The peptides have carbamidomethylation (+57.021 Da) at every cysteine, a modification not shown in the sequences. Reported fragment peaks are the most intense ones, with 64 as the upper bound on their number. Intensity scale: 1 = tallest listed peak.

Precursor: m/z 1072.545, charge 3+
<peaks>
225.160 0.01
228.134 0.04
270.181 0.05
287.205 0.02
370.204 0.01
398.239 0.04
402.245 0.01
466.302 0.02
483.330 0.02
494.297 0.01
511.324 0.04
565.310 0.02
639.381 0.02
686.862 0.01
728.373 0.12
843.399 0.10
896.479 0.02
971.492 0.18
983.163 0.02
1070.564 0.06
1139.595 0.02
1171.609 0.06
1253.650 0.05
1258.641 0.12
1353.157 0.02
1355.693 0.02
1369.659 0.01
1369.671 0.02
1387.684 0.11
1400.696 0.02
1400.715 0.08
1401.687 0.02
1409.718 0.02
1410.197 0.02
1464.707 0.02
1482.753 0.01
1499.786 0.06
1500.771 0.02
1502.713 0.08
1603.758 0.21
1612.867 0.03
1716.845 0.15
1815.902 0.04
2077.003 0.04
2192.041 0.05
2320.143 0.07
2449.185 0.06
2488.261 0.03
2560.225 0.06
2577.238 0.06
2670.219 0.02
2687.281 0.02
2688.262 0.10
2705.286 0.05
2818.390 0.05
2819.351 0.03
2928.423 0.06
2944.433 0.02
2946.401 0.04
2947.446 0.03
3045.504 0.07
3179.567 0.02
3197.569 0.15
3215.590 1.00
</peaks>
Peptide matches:
  GLVQLQQEKDNFVITDESTVKDYYNIR, firm, 99%
PTMs: none
Elemental formula: C142H223N37O48
Cleavages seen: 24 of 26
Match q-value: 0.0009
Observed mass: 3214.613 Da
Annotation:
  1603.758 y13+
  971.492 y7+
  1716.845 y14+
  1258.641 y10+
  728.373 y5+
  1387.684 y11+
  843.399 y6+
  2688.262 y22-NH3+
  1502.713 y12+
  1400.715 b12+
  2320.143 y19+
  3045.504 y25+
  2577.238 y21+
  2928.423 b25+
  2560.225 y21-NH3+
  1070.564 y8+
  2449.185 y20+
  1171.609 y9+
  1499.786 b13+
  2705.286 y22+
  2818.390 y23+
  1253.650 b11+
  270.181 b3+
  2192.041 y18+
  1815.902 y15+
  511.324 b5+
  398.239 b4+
  228.134 internal VQ
  2077.003 y17+
  1612.867 b14+
  2488.261 b22+
  1400.696 y23-H2O++
  1353.157 y22++
  483.330 a5+
  639.381 b6+
  1139.595 b10+
  2687.281 y22-H2O+
  1464.707 b25++
  1369.671 y11-H2O+
  896.479 b8+
  565.310 y4+
  402.245 y3+
  1482.753 b13-NH3+
  494.297 b5-NH3+

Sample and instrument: This one is from Verticillium dahliae JR2. Sample conditions: strain: JR2; material: mycelium; medium: simulated xylem medium; time: 2 days; extract: GFP pull-down eluate. The protein sample was treated with trypsin for digestion. Instrument | Q Exactive HF. Fragments with a clear isotope pattern were recalculated as singly charged ions.